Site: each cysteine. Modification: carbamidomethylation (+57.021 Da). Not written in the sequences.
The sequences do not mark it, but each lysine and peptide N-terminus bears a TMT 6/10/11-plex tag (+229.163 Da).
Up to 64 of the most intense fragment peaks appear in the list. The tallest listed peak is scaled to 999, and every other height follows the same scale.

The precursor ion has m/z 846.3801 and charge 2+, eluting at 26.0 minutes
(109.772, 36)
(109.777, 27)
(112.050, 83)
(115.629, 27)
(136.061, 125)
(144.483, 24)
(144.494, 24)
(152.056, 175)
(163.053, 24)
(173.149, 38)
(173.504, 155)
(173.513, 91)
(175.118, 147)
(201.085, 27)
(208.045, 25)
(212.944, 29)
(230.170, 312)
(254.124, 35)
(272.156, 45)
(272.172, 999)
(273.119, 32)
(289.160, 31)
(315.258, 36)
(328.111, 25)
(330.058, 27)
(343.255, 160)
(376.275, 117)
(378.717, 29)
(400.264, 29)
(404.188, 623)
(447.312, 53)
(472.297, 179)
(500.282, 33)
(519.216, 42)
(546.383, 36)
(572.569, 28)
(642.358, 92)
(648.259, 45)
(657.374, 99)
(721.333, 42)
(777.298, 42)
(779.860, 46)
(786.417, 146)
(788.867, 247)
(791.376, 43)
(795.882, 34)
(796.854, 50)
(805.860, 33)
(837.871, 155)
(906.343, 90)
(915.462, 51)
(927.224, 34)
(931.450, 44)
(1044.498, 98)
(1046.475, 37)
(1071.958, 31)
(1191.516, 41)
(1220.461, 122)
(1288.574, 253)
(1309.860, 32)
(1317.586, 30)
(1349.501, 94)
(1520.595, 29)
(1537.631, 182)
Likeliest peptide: LEGQEEEEDNRD - high
PTMs: only the fixed ones; Intensity explained: 43%; Species: Homo sapiens; Measured neutral mass: 1690.746 Da; Order taken from the database: G3-Q4, N10-R11
Assignments:
(109.772, 36) [?]
(109.777, 27) [?]
(112.050, 83) [?]
(115.629, 27) [?]
(136.061, 125) [?]
(144.483, 24) [?]
(144.494, 24) [?]
(152.056, 175) [?]
(163.053, 24) [?]
(173.149, 38) [?]
(173.504, 155) [?]
(173.513, 91) [?]
(175.118, 147) [?]
(201.085, 27) [?]
(208.045, 25) [?]
(212.944, 29) [?]
(230.170, 312) [whole tag]
(254.124, 35) [?]
(272.156, 45) [?]
(272.172, 999) [?]
(273.119, 32) [y2-NH3]
(289.160, 31) [?]
(315.258, 36) [a1]
(328.111, 25) [?]
(330.058, 27) [?]
(343.255, 160) [b1]
(376.275, 117) [?]
(378.717, 29) [?]
(400.264, 29) [?]
(404.188, 623) [y3]
(447.312, 53) [?]
(472.297, 179) [b2]
(500.282, 33) [?]
(519.216, 42) [y4]
(546.383, 36) [?]
(572.569, 28) [?]
(642.358, 92) [?]
(648.259, 45) [y5]
(657.374, 99) [b4]
(721.333, 42) [?]
(777.298, 42) [y6]
(779.860, 46) [b11++]
(786.417, 146) [b5]
(788.867, 247) [?]
(791.376, 43) [?]
(795.882, 34) [?]
(796.854, 50) [?]
(805.860, 33) [?]
(837.871, 155) [precursor-NH3++]
(906.343, 90) [y7]
(915.462, 51) [b6]
(927.224, 34) [?]
(931.450, 44) [?]
(1044.498, 98) [b7]
(1046.475, 37) [?]
(1071.958, 31) [?]
(1191.516, 41) [?]
(1220.461, 122) [y10]
(1288.574, 253) [b9]
(1309.860, 32) [?]
(1317.586, 30) [?]
(1349.501, 94) [y11]
(1520.595, 29) [?]
(1537.631, 182) [?]

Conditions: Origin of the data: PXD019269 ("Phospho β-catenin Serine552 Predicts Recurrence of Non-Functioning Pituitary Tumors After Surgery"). Origin (species): Homo sapiens. Conditions of this sample: material: pituitary tumour tissue; clinical group: non-functioning pituitary tumour; extract: TiO2 phosphopeptide enrichment; tmt channels: non-invasive/non-recurrent (126), invasive (127, 129), recurrent (130); fraction: bRPLC fraction 7. enzyme=trypsin. Measured on LTQ Orbitrap (HCD).